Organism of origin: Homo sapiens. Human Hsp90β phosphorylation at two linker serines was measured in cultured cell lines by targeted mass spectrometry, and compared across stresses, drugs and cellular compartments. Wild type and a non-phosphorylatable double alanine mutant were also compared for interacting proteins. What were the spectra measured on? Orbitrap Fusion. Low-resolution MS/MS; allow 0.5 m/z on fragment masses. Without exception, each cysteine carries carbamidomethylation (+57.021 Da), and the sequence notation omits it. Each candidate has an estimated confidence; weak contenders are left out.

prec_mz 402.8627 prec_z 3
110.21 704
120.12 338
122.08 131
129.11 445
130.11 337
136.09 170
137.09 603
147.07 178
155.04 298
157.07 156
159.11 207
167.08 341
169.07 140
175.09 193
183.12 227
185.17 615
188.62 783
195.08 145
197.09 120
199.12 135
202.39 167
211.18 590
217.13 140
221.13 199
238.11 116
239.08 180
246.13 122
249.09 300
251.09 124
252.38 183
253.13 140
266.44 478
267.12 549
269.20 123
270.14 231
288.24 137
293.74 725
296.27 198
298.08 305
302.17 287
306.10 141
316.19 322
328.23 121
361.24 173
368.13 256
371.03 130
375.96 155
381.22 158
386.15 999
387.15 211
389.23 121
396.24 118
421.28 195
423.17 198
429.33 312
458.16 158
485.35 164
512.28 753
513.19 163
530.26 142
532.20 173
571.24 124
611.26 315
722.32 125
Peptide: HEHQVM(+15.99)LMR(+10.01)
Confidence in the match: strong, 95%
PTMs: oxidation on M6 and a heavy SILAC label on R9; Bond coverage: 5 of 8; Source protein: Non-POU domain-containing octamer-binding protein (NONO, Q15233); Location: 305-313; Species: Homo sapiens; Order not shown by the fragments: H1-E2, H3-Q4, V5-M6
Labelled peaks:
Imm-H: 110.21
y1-H2O: 167.08
y1: 185.17
a2: 239.08
b2-H2O: 249.09
b4++: 266.44
b2: 267.12
b7+++ or y2-H2O: 298.08
y2: 316.19
b3-H2O: 386.15
b3-H2O isotope: 387.15
y3: 429.33
b4: 532.20